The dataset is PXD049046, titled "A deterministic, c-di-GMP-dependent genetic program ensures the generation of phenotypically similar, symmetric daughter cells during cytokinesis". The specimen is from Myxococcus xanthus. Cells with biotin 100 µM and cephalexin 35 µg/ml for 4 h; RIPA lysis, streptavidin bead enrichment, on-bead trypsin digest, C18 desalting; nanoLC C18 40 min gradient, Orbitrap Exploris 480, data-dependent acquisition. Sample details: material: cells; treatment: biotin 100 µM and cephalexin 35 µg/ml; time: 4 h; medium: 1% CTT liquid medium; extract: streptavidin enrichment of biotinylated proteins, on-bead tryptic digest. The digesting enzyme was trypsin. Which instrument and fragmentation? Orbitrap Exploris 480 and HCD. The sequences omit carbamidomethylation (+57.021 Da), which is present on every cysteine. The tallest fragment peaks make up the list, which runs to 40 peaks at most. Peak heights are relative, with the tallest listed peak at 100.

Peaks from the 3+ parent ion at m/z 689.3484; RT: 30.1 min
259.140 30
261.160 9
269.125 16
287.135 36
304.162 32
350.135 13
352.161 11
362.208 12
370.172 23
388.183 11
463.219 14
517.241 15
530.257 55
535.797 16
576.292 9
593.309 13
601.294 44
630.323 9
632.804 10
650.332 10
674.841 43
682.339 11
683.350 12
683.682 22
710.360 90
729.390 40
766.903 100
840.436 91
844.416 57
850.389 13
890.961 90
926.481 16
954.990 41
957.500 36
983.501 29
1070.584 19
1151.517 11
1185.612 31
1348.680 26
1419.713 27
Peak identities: y2 304.162; y7 850.389; y10 1151.517; y11^2 632.804; y12^2 682.339; y2-NH3 287.135; p-H2O^3 683.350; p-NH3^3 683.682
Best match: QQSFLVVLDSVDDTSKER (fairly high)
Formula: C88H144N24O33 | Precursor mass error: -4.5 ppm | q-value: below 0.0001 | Taxon: Myxococcus xanthus | Precursor neutral mass: 2065.023 Da | Residues whose order the peaks leave open: Q1-V6, D9-V11, D12-K16, E17-R18
Probable co-eluting peptide: TGGATFLAYDLIDKAPEER, charge 3, m/z 689.68; its peaks: b5 388.183; y4 530.257; y5 601.294; y6 729.390; y7 844.416; y8 957.500; y9 1070.584; y10 1185.612; y11 1348.680; y12 1419.713